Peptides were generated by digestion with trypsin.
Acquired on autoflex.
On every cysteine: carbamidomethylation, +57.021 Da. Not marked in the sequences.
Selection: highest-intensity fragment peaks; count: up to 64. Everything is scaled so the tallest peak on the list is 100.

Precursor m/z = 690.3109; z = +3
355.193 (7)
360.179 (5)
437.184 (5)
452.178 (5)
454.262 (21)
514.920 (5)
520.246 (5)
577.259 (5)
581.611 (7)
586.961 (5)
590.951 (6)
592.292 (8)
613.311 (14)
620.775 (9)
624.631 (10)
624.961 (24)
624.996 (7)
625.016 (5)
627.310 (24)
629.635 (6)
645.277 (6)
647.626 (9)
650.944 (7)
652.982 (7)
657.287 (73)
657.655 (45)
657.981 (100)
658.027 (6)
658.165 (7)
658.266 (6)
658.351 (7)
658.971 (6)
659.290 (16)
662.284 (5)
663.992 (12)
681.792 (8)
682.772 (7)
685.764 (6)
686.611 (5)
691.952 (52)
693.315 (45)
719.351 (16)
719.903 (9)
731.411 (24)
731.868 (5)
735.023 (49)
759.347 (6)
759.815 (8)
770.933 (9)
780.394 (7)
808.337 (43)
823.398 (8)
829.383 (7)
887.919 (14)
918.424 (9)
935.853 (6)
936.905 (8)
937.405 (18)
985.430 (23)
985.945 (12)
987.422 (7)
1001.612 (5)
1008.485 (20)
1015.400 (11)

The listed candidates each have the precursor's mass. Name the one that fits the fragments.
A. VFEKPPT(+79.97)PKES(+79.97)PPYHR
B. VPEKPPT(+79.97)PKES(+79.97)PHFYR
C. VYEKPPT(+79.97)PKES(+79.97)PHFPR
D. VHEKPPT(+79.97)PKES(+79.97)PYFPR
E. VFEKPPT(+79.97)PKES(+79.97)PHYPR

VPEKPPT(+79.97)PKES(+79.97)PHFYR, candidate B. Match counts for b and y ions: 1 for A, 11 for B, 1 for C, 1 for D and 1 for E.

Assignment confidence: confident, 99%
Ion assignments:
657.29 → y15 3+
657.66 → prec-H3PO4 3+
808.34 → y12 2+
731.41 → b7-H3PO4
985.43 → y15 2+
454.26 → b4
937.41 → y14 2+ iso1
719.35 → y5
887.92 → y14-H3PO4 2+
1015.40 → y7
620.78 → y9 2+
823.40 → y13-H3PO4 2+
936.91 → y14 2+
759.82 → y11 2+
592.29 → b10 2+
829.38 → b7
759.35 → y12-H3PO4 2+
360.18 → y5 2+